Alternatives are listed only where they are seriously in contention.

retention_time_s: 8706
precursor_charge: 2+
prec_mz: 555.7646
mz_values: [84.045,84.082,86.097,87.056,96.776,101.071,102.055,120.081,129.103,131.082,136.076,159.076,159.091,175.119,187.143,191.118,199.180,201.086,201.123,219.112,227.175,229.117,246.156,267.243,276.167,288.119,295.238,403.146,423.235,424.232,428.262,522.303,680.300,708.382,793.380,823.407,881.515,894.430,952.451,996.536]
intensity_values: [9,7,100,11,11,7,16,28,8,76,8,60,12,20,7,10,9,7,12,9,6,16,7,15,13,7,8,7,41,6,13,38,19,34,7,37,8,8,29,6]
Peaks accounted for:
84.045 E-H2O immonium
102.055 E immonium
120.081 F immonium
131.082 a2
159.076 b2
159.091 W immonium
175.119 y1
201.086 internal-AE
276.167 y2
288.119 b3
403.146 b4
423.235 y3
522.303 y4
708.382 y5
823.407 y6
952.451 y7
Peptide candidates: {"SAEDWVFTR": "99%"}
Formula: C50H71N13O16
Calculated monoisotopic mass: 1109.5142 Da
Matched intensity: 58%
Cleavages seen: 7 of 8
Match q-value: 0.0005
Precursor neutral mass: 1109.515 Da

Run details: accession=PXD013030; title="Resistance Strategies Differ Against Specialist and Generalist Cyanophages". Recorded for this sample: organism: Synechococcus; treatment: cyanophage infection. Proteolysis was carried out with trypsin. Data were collected with HCD fragmentation on Q Exactive.